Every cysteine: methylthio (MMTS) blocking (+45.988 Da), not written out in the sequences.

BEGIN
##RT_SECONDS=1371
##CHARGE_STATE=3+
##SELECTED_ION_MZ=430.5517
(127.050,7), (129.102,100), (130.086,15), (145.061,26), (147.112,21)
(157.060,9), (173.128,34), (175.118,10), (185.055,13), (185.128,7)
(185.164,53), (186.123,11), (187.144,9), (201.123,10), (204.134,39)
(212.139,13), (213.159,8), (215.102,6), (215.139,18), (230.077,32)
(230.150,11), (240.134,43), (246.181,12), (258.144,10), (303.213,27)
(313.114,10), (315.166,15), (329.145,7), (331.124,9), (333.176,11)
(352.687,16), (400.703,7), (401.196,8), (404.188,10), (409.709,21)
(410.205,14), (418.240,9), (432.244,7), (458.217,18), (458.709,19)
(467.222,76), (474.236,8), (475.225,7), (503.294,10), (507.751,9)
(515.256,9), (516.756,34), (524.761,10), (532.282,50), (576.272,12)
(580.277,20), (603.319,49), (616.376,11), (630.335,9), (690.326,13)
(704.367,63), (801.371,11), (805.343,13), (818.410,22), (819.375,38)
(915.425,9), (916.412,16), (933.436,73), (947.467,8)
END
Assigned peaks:
- y6+, 704.367
- y5+, 603.319
- y2+, 303.213
- y6++, 352.687
- b9+, 801.371
- y1+, 175.118
Assignment: AVASEGATNDAKR [95%]
Modified residues: none | Calculated monoisotopic mass: 1288.6371 Da | Mass error: -3.0 ppm | Intensity explained: 14% | Organism: Marchantia polymorpha | Order not shown by the fragments: A1-A7, D10-A11

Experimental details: Biological source: Marchantia polymorpha. Proteins were proteolysed with trypsin. Instrument: Orbitrap Exploris 480, HCD.